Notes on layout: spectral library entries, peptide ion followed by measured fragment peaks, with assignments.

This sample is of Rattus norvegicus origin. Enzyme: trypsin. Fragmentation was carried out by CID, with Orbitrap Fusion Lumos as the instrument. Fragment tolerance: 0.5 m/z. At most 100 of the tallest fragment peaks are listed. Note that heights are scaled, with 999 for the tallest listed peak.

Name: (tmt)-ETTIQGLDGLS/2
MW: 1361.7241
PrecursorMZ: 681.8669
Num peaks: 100
279.12 20
280.15 12
286.17 11
329.65 10
373.14 12
376.20 29
391.19 29 y4
481.98 22
486.74 59
490.37 23
499.19 12
519.57 11
533.49 14
534.34 14
535.35 27
542.62 26
543.36 12
544.23 17
550.57 14
553.06 14
555.88 42
561.30 46
563.12 10
563.85 12
566.34 10
567.31 11
570.68 18
572.78 387
573.76 15
579.57 13
585.62 14
590.37 11
591.30 88
594.55 13
599.19 34
606.33 22
607.51 12
609.57 15
614.54 14
615.40 77
616.33 40
617.26 11
618.58 19
620.40 45
623.34 17
624.48 22
625.33 25
626.92 13
628.42 28
629.36 999
630.17 41
630.88 12
632.50 34
639.29 16
642.52 14
643.48 17
646.18 16
648.50 13
649.66 32
650.47 31
651.51 12
654.74 29
656.36 26 b4-H2O
658.71 17
659.88 21
660.79 32
663.87 59
665.21 69
667.11 15
667.78 16
669.69 45
670.90 33
672.00 13
672.88 320 prec-H2O²⁺
674.37 62 b4
675.84 17
716.68 10
718.62 11
719.48 14
741.43 12
743.49 19
777.02 17
783.78 16
802.43 70
810.08 12
814.45 10
826.07 12
829.31 17
833.78 12
834.60 20
859.18 17
862.63 11
883.42 11
891.48 13
972.53 104 b7
1004.60 15
1083.45 29
1084.52 56
1087.59 37 b8
1144.67 88 b9
Estimated confidence: 0.98